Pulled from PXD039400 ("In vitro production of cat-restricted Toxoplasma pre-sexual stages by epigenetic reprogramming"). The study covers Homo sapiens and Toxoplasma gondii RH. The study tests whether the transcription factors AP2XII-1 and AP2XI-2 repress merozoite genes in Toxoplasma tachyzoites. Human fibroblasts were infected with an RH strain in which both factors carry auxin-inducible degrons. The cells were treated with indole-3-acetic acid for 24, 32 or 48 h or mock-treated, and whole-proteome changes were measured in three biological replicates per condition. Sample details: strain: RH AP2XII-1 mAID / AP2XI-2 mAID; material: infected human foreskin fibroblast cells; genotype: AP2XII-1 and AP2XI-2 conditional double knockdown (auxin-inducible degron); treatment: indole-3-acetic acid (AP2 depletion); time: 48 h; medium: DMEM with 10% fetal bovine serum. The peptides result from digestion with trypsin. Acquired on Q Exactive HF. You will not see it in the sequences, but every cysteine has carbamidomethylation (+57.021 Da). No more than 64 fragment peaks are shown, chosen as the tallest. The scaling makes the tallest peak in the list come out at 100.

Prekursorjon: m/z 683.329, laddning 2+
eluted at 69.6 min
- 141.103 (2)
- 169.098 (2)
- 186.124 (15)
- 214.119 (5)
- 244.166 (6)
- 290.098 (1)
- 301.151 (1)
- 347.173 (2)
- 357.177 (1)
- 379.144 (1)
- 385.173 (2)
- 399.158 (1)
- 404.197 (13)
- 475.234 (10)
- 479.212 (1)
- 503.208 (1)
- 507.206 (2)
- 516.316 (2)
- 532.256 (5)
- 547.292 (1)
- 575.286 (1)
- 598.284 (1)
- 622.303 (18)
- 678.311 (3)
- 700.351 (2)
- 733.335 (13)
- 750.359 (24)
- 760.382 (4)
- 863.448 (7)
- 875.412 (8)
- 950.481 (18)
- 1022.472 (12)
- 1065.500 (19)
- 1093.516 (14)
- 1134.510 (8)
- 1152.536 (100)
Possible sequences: {"NVSDSIQFACPK": "near certain"}
Mods: only the fixed ones; Formula: C58H92N16O20S; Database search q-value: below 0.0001; Precursor neutral mass: 1364.643 Da; Order not shown by the fragments: N1-V2, P11-K12
Labelled peaks:
a2 186.124
b2 214.119
y2 244.166
SDS internal 290.098
b3 301.151
QFA internal 347.173
FAC internal 379.144
y3 404.197
y4 475.234
b5 503.208
QFAC internal 507.206
b6-18 598.284
y5 622.303
y6-17 733.335
y6 750.359
y7 863.448
y8 950.481
y9 1065.500
y10 1152.536